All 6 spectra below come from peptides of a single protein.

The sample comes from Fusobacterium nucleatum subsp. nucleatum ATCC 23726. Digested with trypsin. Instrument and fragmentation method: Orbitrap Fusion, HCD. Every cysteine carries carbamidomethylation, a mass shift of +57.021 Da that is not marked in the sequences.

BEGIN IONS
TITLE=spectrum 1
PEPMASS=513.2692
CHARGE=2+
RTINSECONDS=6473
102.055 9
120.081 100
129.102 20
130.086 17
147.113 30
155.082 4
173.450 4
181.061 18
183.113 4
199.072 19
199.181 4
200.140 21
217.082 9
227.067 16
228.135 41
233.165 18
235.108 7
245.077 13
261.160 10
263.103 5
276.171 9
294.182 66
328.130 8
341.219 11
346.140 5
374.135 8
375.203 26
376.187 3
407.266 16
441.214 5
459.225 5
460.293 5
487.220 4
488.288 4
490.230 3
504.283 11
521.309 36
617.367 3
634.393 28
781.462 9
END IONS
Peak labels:
147.113: y1 +K
294.182: y2 +F
407.266: y3 +I
521.309: y4 +N
261.160: y4++
634.393: y5 +L
781.462: y6 +F
245.077: b2 +ED
129.102: y1-H2O
130.086: y1-NH3
276.171: y2-H2O
504.283: y4-NH3
617.367: y5-NH3
227.067: b2-H2O
374.135: b3-H2O
487.220: b4-H2O
102.055: a1
217.082: a2
200.140: internal LN-CO
228.135: internal LN
235.108: internal DF-CO
263.103: internal DF
341.219: internal LNI
375.203: internal FLN
376.187: internal DFL
488.288: internal FLNI
490.230: internal DFLN
120.081: imm(F)
Best hit: EDFLNIFK
Match probability: 99%

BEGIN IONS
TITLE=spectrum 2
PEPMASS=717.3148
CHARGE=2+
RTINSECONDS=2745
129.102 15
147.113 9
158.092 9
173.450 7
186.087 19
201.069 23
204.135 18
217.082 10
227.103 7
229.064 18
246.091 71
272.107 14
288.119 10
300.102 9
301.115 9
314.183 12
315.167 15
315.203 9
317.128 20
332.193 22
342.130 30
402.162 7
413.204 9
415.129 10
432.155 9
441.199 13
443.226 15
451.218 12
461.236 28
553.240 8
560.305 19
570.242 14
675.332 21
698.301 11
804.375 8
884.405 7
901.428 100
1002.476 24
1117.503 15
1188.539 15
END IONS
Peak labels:
147.113: y1 +K
204.135: y2 +G
332.193: y3 +Q
461.236: y4 +E
560.305: y5 +V
675.332: y6 +D
804.375: y7 +E
901.428: y8 +P
451.218: y8++
1002.476: y9 +T
1117.503: y10 +D
1188.539: y11 +A
246.091: b2 +MN
317.128: b3 +A
432.155: b4 +D
129.102: y1-H2O
314.183: y3-H2O
315.167: y3-NH3
443.226: y4-H2O
884.405: y8-NH3
229.064: b2-NH3
300.102: b3-NH3
415.129: b4-NH3
158.092: internal NA-CO
186.087: internal NA
217.082: internal DT
227.103: internal PE
288.119: internal ADT
301.115: internal NAD
342.130: internal PED
402.162: internal NADT
441.199: internal PEDV
570.242: internal PEDVE
698.301: internal PEDVEQ
Best hit: MNADTPEDVEQGK
Match probability: 99%

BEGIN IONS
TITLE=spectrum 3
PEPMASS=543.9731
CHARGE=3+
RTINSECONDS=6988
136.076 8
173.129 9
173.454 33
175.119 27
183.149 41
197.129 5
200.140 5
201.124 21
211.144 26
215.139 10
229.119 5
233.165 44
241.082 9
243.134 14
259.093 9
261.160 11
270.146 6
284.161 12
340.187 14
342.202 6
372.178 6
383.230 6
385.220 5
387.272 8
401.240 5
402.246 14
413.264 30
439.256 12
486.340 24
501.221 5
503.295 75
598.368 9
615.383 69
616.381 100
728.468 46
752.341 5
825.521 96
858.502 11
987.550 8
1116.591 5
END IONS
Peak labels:
175.119: y1 +R
402.246: y3 +NI
503.295: y4 +T
616.381: y5 +L
858.502: y7 +EI
987.550: y8 +E
1116.591: y9 +E
201.124: b2 +LS
401.240: b4 +TV
385.220: y3-NH3
598.368: y5-H2O
284.161: b3-H2O
383.230: b4-H2O
173.129: a2
342.202: internal VLE
372.178: internal LEE
501.221: internal LEEE
Best hit: LSTVLEEEILTNIR
Match probability: 99%

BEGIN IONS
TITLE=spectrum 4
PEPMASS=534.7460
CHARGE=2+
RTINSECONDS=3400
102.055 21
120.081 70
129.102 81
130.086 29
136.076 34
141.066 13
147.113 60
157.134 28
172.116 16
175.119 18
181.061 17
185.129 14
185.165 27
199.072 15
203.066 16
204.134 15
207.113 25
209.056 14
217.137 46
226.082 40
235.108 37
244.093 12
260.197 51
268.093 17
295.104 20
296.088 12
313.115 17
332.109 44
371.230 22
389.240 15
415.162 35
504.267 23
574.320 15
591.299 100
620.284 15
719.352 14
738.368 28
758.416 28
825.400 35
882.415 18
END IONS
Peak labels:
147.113: y1 +K
260.197: y2 +L
389.240: y3 +E
504.267: y4 +D
591.299: y5 +S
738.368: y6 +F
825.400: y7 +S
244.093: b2 +EN
129.102: y1-H2O
130.086: y1-NH3
371.230: y3-H2O
226.082: b2-H2O
313.115: b3-H2O
102.055: a1
203.066: internal SD
207.113: internal SF-CO
235.108: internal SF
332.109: internal SDE
120.081: imm(F)
Best hit: ENSFSDELK
Match probability: 99%

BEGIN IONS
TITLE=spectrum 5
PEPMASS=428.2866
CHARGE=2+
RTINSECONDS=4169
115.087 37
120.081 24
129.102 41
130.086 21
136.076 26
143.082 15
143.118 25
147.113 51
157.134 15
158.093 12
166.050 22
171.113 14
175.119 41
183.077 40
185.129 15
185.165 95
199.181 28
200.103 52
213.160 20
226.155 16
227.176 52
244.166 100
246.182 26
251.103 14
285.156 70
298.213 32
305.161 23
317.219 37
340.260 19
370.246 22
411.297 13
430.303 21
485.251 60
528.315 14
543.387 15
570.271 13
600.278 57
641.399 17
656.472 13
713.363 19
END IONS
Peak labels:
147.113: y1 +K
246.182: y2 +V
317.219: y3 +A
430.303: y4 +I
543.387: y5 +L
656.472: y6 +I
200.103: b2 +AQ
129.102: y1-H2O
130.086: y1-NH3
183.077: b2-NH3
298.213: internal LIA
340.260: internal ILI
411.297: internal ILIA
Best hit: AQILIAVK
Match probability: 99%

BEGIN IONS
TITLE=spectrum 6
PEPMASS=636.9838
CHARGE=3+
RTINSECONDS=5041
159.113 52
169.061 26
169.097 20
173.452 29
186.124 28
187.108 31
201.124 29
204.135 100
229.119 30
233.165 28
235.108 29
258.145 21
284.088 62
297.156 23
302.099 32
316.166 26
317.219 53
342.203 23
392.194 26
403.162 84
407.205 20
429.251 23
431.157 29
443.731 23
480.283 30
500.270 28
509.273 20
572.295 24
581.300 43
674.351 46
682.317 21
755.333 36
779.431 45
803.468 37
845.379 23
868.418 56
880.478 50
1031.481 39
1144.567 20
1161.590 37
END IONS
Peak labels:
204.135: y2 +GK
317.219: y3 +L
159.113: y3++
480.283: y4 +Y
779.431: y7 +GEI
880.478: y8 +T
509.273: y9++ +H
1161.590: y11 +SG
581.300: y11++
674.351: y13++ +SV
302.099: b3 +EGD
186.124: y2-H2O
187.108: y2-NH3
500.270: y9-H2O++
1144.567: y11-NH3
572.295: y11-H2O++
169.061: b2-H2O
284.088: b3-H2O
431.157: b4-H2O
201.124: internal IS
Best hit: EGDFISVSGHTGEIYLGK
Match probability: 99%

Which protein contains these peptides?
Pyruvate, phosphate dikinase (ppdK, D5RDT8).

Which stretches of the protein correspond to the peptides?
LSTVLEEEILTNIR (56-69), AQILIAVK (183-190), EGDFISVSGHTGEIYLGK (469-486), ENSFSDELK (491-499), MNADTPEDVEQGK (515-527), EDFLNIFK (577-584).

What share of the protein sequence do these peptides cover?
70 of 851 residues covered (8%).